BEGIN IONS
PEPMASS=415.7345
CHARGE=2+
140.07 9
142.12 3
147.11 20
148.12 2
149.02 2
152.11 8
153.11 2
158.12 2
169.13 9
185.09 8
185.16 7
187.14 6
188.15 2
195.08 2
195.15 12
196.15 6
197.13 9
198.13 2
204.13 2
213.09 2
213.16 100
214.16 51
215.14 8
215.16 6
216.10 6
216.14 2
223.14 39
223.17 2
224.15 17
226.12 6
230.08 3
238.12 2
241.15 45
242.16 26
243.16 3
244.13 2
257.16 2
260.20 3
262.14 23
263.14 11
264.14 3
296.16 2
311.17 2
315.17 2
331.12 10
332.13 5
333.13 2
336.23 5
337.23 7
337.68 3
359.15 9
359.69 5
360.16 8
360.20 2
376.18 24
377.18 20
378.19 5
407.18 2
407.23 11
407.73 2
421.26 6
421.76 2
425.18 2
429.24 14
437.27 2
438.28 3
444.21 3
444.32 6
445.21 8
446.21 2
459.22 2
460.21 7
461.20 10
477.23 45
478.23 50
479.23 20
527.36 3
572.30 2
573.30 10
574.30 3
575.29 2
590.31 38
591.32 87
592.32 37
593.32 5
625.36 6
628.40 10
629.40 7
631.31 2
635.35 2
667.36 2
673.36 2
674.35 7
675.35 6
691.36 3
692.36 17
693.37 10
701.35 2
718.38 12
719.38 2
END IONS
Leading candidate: Q[+0.9840]KELSPK (98%)
Mods: deamidation on Q1
Theoretical neutral mass: 829.4545 Da
Intensity explained: 14%
Fragment matches: y1 = 147.11, y3 = 331.12, y4 = 444.32, y4²⁺ = 223.14, y5 = 573.30, y2-H2O = 226.12, b2-NH3 = 241.15, a2 = 230.08, a3 = 359.15, y5+i = 574.30

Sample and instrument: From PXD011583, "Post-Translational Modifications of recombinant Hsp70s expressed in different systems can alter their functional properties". The study examines post-translational modifications (phosphorylation, ubiquitination, acetylation) of recombinant Hsp70 proteins produced in different expression systems, and whether these modifications alter their functional properties. Purified proteins were separated by SDS-PAGE and gel sections were analysed by LC-MS/MS with an inclusion list of predicted modified peptides. Sample conditions: extract: in-gel trypsin digest. The instrument used was Q Exactive. Fragment tolerance: 0.5 m/z.